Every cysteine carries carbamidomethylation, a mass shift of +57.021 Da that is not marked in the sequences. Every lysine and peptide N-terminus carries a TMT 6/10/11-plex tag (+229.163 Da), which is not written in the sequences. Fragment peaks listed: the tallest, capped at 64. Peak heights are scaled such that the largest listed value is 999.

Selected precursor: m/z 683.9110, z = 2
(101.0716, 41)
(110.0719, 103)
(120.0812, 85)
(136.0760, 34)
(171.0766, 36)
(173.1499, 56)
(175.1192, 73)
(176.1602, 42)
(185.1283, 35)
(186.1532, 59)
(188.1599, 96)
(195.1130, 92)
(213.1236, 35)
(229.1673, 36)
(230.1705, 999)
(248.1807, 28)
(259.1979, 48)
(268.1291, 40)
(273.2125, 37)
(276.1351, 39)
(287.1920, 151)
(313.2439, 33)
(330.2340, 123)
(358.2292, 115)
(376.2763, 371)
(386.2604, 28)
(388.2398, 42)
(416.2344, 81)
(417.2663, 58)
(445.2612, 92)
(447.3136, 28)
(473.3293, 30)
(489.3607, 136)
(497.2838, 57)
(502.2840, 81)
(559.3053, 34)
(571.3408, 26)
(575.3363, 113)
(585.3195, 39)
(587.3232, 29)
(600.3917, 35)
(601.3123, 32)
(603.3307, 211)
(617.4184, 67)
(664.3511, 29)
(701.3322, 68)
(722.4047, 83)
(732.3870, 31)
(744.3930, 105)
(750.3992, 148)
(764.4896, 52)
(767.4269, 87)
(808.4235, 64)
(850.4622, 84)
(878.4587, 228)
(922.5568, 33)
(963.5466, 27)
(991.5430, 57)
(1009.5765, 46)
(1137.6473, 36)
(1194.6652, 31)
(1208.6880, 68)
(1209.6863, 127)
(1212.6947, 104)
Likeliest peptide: GASGTFQLK
Conf.: 99%
Modifications: only the fixed ones
Mass error: +3.8 ppm
Explained intensity: 63%
Backbone bonds with an ion: 8 of 8
From protein: Heterochromatin protein 1-binding protein 3 (Hp1bp3, Q3TEA8)
Location: 321-329
Measured neutral mass: 1365.807 Da
Residues whose order the peaks leave open: none
What each peak is:
ion	m/z
y1	376.2763
y2	489.3607
y3	617.4184
y4	764.4896
y6	922.5568
b1	287.1920
b2	358.2292
b3	445.2612
b4	502.2840
b5	603.3307
b6	750.3992
b7	878.4587
b8	991.5430
y3-NH3	600.3917
b5-H2O	585.3195
b6-H2O	732.3870
a1	259.1979
a2	330.2340
a3	417.2663
a5	575.3363
a6	722.4047
a7	850.4622
a8	963.5466
imm. Q	101.0716
imm. F	120.0812
intact tag	230.1705

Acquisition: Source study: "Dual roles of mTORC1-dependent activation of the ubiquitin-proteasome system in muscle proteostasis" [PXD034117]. The sample derives from Mus musculus. Sample conditions: material: skeletal muscle. Proteins were proteolysed with trypsin. Analysis was carried out on Q Exactive HF.